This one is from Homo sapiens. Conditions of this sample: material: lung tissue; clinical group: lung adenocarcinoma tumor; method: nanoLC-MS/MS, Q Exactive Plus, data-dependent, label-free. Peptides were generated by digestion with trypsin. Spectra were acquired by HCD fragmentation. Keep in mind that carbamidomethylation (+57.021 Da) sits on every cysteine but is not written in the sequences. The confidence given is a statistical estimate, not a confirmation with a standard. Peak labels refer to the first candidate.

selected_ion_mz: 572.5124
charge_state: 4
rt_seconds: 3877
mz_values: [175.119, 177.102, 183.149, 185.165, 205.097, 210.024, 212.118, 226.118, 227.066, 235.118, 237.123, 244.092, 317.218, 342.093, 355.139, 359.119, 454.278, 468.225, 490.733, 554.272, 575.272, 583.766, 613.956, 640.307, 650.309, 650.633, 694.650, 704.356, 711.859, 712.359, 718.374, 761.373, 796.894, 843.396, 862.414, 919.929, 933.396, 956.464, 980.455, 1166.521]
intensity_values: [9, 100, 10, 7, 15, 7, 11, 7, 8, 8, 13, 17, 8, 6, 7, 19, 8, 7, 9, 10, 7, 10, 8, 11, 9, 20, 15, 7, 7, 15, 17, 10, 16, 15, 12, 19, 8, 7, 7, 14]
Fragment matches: 177.102 = a2; 205.097 = b2; 244.092 = DQ internal; 317.218 = y3; 359.119 = DQD internal; 454.278 = y4; 490.733 = y8++; 575.272 = y15+++; 583.766 = y10++; 640.307 = y11++; 694.650 = y18+++; 704.356 = y12++; 712.359 = y6; 761.373 = y13++; 796.894 = y14++; 843.396 = y7; 862.414 = y15++; 919.929 = y16++; 980.455 = y8; 1166.521 = y10
Candidates, best first:
#1 GFDQDMANKIGEHMEEHGIK selected as M+1 (prob. 90%)
Modifications: none; Intensity explained: 65%; Cleavages seen: 13 of 19; Source protein: Thioredoxin reductase 1, cytoplasmic (TXNRD1, Q16881); Location: 377-396; Observed mass: 2286.020 Da (M+1 peak); Order taken from the database: G1-F2, D3-Q4, G11-E12, G18-K20